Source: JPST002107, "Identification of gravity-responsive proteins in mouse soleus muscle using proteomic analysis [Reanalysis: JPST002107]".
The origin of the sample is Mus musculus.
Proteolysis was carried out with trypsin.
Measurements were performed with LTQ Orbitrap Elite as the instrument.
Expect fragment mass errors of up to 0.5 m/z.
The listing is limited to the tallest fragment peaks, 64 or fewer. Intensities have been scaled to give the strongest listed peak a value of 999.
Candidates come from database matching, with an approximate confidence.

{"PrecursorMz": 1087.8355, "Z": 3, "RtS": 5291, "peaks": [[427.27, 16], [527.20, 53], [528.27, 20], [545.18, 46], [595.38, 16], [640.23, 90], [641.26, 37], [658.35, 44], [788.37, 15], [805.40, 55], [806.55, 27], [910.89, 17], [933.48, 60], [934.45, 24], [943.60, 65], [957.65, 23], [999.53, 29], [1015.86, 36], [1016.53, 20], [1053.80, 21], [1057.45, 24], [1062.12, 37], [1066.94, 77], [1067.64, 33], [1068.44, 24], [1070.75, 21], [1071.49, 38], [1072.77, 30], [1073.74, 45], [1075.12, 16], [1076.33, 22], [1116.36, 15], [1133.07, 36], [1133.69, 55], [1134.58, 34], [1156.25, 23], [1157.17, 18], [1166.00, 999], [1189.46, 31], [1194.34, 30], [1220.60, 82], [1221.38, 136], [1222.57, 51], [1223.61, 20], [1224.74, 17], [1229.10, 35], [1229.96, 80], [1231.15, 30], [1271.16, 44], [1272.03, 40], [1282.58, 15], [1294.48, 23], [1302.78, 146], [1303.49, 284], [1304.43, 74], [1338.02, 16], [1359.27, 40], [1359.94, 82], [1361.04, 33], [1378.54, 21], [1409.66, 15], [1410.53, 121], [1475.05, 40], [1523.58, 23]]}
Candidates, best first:
1. [+57.0215]-C[+57.0215]PETLFQPSFIGM[+15.9949]ESAGIHETTYNSIMK: 35%
2. something unlisted: 65%
Measured neutral mass: 3260.485 Da
Peak annotations: 527.20 = b4-H2O; 528.27 = b4-H2O iso1; 545.18 = b4; 640.23 = b5-H2O; 641.26 = b5-H2O iso1; 658.35 = b5; 805.40 = b6; 806.55 = b6 iso1; 933.48 = b7; 934.45 = b7 iso1; 957.65 = y8; 999.53 = y18++; 1229.10 = y22++; 1302.78 = y23++; 1359.27 = y24++